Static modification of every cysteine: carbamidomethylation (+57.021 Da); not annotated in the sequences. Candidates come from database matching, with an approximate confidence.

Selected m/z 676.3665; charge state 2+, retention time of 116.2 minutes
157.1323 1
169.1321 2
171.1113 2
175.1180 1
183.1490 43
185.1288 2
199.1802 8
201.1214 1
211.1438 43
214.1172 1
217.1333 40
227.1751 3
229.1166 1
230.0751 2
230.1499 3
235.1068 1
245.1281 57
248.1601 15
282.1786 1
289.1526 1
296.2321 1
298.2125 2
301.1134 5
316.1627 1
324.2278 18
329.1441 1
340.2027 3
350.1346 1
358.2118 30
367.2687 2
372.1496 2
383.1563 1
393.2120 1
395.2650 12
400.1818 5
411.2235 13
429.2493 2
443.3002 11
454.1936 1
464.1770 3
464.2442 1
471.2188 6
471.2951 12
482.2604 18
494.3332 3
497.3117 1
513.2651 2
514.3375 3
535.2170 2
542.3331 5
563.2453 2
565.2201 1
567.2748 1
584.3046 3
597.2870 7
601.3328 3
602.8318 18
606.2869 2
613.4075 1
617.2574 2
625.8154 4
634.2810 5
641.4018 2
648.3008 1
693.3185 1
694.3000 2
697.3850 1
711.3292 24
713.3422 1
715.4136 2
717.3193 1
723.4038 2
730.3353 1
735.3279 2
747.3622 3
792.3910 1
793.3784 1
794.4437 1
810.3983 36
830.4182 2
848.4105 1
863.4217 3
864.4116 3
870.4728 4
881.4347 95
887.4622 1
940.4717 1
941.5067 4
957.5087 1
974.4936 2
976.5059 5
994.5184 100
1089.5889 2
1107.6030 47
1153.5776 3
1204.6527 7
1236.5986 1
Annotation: y2 248.1601, y3 411.2235, y4 482.2604, y5 597.2870, y6 711.3292, y7 810.3983, y8 881.4347, y9 994.5184, y10 1107.6030, y11 1204.6527, y11^2+ 602.8318, b2 245.1281, b3 358.2118, b4 471.2951, b5 542.3331, b6 641.4018, b8 870.4728, b9 941.5067, y2-H2O 230.1499, y3-H2O 393.2120, y6-H2O 693.3185, y6-NH3 694.3000, y7-H2O 792.3910, y7-NH3 793.3784, y8-H2O 863.4217, y8-NH3 864.4116, y9-H2O 976.5059, y10-H2O 1089.5889, b3-H2O 340.2027, a2 217.1333, a4 443.3002, a5 514.3375, a6 613.4075, internal IA-CO 157.1323, internal AV 171.1113, internal PI-CO 183.1490, internal IA 185.1288, internal II-CO 199.1802, internal PI 211.1438, internal VN 214.1172, internal II 227.1751, internal ND 230.0751, internal AY 235.1068, internal IIA 298.2125, internal NDA 301.1134, internal PII 324.2278, internal VND 329.1441, internal DAY 350.1346, internal PIIA 395.2650, internal AVND 400.1818, internal NDAY 464.1770, internal PIIAV 494.3332
Best candidate: FPIIAVNDAYTK
Est. probability: 99%
Alternatives: none close
PTMs: none; Mass error: +0.1 ppm; Intensity explained: 90%; Bond coverage: 10 of 11; Protein match: Adenosylhomocysteinase (ahcY, O67240); Location: 169-180; Precursor neutral mass: 1350.718 Da; Order not fixed by the main ion series: T11-K12

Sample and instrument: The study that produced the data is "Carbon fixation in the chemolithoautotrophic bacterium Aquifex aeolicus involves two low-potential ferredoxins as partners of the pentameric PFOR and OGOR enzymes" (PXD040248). Organism(s): Aquifex aeolicus. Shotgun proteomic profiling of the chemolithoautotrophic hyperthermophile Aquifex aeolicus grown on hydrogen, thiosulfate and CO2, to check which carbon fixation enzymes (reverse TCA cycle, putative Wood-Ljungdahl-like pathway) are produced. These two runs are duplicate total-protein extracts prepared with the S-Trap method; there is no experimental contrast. Cells lysed, total soluble and membrane proteins solubilised in 5% SDS, trypsin digested on S-Trap micro columns; nano-LC C18 (EASY-spray) on Q Exactive Plus, top-10 data-dependent acquisition, Proteome Discoverer/Sequest search. Recorded for this sample: strain: VF5; material: cells; medium: SME mineral medium with thiosulfate under H2/CO2; time: late exponential phase; extract: total protein extract (5% SDS), S-Trap digestion. The peptides come from proteins digested with trypsin. Fragmentation = HCD.